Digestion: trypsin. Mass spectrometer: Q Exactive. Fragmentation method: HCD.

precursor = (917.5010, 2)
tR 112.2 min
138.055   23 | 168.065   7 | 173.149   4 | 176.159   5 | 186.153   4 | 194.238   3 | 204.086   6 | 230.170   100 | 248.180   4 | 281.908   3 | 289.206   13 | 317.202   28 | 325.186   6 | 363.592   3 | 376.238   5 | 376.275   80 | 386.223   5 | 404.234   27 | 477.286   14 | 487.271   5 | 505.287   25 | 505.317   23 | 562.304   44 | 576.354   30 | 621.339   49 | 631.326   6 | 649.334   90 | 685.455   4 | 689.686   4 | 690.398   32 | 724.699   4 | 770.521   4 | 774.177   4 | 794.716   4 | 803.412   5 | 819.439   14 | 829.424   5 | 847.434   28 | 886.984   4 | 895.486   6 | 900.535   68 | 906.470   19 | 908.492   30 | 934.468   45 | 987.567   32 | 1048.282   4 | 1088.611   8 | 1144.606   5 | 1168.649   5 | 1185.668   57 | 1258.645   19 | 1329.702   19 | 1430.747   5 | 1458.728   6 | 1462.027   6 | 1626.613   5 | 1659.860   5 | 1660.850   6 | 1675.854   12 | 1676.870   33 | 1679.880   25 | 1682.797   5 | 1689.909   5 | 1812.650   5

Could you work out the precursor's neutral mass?
1832.987 Da, where the mass equals 2 times (m/z − 1.00728).

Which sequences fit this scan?
(+229.16)-SSTGSPTSPLNAEK(+229.16)
Probability correct: 99%

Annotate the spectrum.
230.170 tag ion | 649.334 b5 | 376.275 y1 | 900.535 y6 | 1185.668 y9 | 621.339 a5 | 934.468 b8 | 562.304 b4 | 690.398 y4 | 987.567 y7 | 908.492 precursor-H2O++ | 576.354 y3 | 317.202 b1 | 847.434 b7 | 404.234 b2 | 505.287 b3 | 505.317 y2 | 906.470 a8 | 1258.645 b11 | 477.286 a3 | 819.439 a7 | 289.206 a1 | 1088.611 y8 | 631.326 b5-H2O | 1458.728 b13 | 325.186 internal PLN | 1168.649 y9-NH3 | 829.424 b7-H2O | 376.238 a2 | 1144.606 b10 | 386.223 b2-H2O | 487.271 b3-H2O

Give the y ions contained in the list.
y1, y2, y3, y4, y6, y7, y8 and y9.

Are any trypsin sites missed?
None.